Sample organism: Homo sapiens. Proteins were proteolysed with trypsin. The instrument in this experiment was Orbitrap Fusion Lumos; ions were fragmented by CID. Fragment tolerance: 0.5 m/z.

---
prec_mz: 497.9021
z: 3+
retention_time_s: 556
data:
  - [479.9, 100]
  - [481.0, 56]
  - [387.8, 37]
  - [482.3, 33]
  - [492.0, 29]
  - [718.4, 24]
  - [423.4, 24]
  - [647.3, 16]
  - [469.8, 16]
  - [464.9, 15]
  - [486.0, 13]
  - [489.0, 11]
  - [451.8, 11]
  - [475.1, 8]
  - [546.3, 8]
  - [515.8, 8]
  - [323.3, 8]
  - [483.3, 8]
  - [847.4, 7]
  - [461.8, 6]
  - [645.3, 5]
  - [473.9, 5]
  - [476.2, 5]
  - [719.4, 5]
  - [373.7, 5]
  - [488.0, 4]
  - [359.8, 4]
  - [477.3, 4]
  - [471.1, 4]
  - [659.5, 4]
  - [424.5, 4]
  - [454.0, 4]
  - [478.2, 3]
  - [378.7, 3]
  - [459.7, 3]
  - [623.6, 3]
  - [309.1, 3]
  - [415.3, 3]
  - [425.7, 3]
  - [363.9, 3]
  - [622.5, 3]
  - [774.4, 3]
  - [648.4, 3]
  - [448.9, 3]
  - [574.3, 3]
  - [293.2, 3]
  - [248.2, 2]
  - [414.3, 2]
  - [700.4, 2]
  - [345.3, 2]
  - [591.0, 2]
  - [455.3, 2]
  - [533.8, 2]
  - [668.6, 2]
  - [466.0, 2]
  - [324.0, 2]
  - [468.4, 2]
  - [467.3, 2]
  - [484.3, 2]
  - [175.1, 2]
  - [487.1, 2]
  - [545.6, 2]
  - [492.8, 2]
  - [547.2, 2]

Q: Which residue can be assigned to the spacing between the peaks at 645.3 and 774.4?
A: Spacing 129.1 -> glutamate (E), residue mass 129.0.

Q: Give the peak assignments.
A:
- y(1) +R, 175.1
- y(3) +M[+31.9898]H, 475.1
- y(4) +A, 546.3
- y(5) +T, 647.3
- y(6) +A, 718.4
- y(6)^2, 359.8
- y(7) +E, 847.4
- y(9)^2 +HY, 574.3
- b(1) +[+229.1629]-D, 345.3
- b(2) +H, 482.3
- b(3) +Y, 645.3
- b(4) +E, 774.4
- b(4)^2, 387.8
- b(5)^2 +A, 423.4
- b(6)^2 +T, 473.9
- b(8)^2 +AM[+31.9898], 591.0
- b(9)^2 +H, 659.5
- b(6)-H2O^2, 464.9
- precursor-H2O^3, 492.0
- b(2) M+1, 483.3
- y(4) M+1, 547.2
- y(5) M+1, 648.4
- y(6) M+1, 719.4

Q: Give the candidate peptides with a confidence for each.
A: [+229.1629]-DHYEATAM[+31.9898]HR
Confidence: 90%

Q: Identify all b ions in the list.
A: b1, b2, b3, b4, b5, b6, b8 and b9.

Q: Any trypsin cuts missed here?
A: No site was missed.